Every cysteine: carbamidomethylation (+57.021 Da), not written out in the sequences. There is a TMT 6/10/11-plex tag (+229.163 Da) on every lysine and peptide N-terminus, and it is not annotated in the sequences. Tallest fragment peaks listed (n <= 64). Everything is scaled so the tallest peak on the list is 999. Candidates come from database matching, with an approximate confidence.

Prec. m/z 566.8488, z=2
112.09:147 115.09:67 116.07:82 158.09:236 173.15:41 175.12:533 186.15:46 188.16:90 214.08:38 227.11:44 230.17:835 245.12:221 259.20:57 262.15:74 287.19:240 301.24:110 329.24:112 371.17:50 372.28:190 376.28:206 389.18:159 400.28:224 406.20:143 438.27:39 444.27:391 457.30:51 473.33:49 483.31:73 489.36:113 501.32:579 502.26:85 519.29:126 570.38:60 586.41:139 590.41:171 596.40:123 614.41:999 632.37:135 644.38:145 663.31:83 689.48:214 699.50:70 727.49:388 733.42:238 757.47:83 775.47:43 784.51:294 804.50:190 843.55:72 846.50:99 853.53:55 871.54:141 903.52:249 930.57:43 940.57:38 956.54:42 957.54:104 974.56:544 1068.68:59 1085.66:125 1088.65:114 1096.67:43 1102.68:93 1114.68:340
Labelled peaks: 175.12 is y1 +R; 262.15 is y2 +S; 406.20 is y4 +GS; 519.29 is y5 +I; 632.37 is y6 +L; 733.42 is y7 +T; 846.50 is y8 +L; 287.19 is b1 +G; 400.28 is b2 +L; 501.32 is b3 +T; 614.41 is b4 +L; 727.49 is b5 +I; 784.51 is b6 +G; 871.54 is b7 +S; 158.09 is y1-NH3; 245.12 is y2-NH3; 389.18 is y4-NH3; 502.26 is y5-NH3; 483.31 is b3-H2O; 596.40 is b4-H2O; 853.53 is b7-H2O; 940.57 is b8-H2O; 259.20 is a1; 372.28 is a2; 473.33 is a3; 586.41 is a4; 699.50 is a5; 843.55 is a7; 112.09 is R-NH3 immonium; 230.17 is cleaved tag
Best candidate: GLTLIGSSR [confident]
Modified residues: only the fixed ones; Monoisotopic mass: 1131.6815 Da; Intensity explained: 62%; Cleavages seen: 8 of 8; Neutral mass: 1131.683 Da; Order not fixed by the main ion series: none

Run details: Sample: Staphylococcus aureus. Sample details: tmt mix: ticagrelor doses and temperatures (2D thermal proteome profiling). Enzyme: trypsin. The measurements were made on Q Exactive.